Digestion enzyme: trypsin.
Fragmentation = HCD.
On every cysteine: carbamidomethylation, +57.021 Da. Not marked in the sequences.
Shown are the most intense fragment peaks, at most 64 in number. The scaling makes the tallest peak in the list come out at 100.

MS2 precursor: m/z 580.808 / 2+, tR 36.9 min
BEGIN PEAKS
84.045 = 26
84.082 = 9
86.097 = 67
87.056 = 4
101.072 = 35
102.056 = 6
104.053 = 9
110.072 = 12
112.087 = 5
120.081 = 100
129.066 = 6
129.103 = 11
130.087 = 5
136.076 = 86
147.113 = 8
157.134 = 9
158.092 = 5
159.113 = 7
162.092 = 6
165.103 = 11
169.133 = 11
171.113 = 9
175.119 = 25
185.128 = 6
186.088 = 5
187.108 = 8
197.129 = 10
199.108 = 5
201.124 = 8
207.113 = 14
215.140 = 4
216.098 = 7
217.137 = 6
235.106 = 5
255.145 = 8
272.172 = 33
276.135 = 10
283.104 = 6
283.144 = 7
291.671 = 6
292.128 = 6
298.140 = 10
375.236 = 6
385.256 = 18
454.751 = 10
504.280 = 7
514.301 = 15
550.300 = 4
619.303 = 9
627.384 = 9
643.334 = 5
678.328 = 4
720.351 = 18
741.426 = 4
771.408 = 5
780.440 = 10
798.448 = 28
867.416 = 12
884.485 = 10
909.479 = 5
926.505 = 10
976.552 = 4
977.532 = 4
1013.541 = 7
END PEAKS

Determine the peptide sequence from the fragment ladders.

The precursor has m/z 580.808 and charge 2+, which gives a neutral mass of 1159.601 Da.

y ions in order from the C-terminus, measured from water plus a proton (19.018):
y1 175.119: +156.101 = R
y2 272.172: +97.053 = P
y3 385.256: +113.084 = L/I
y4 514.301: +129.045 = E
y5 627.384: +113.083 = L/I
y6 741.426: +114.042 = N
y7 798.448: +57.022 = G
y8 926.505: +128.057 = Q
y9 1013.541: +87.036 = S
Intact peptide (MH+) less the final y ion: 147.07 = F

The matching sequence is FSQGNLEIPR, which has a calculated mass of 1159.599 Da. The ladders do not distinguish L from I.

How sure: 99%
Explained peaks: 175.12 y1 | 272.17 y2 | 385.26 y3 | 514.30 y4 | 627.38 y5 | 741.43 y6 | 798.45 y7 | 926.51 y8 | 1013.54 y9 | 235.11 b2 | 158.09 y1-NH3 | 255.15 y2-NH3 | 780.44 y7-H2O | 909.48 y8-NH3 | 454.75 y8-H2O++ | 207.11 a2 | 186.09 QG internal | 216.10 SQ internal | 84.05 imm. E-H2O | 86.10 imm. L/I | 87.06 imm. N | 101.07 imm. Q | 102.06 imm. E | 112.09 imm. R-NH3 | 120.08 imm. F
Likely interfering peptide: AGYFTDESLR (2+), giving 129.07 b2 | 292.13 b3 | 375.24 y3 | 504.28 y4 | 619.30 y5 | 720.35 y6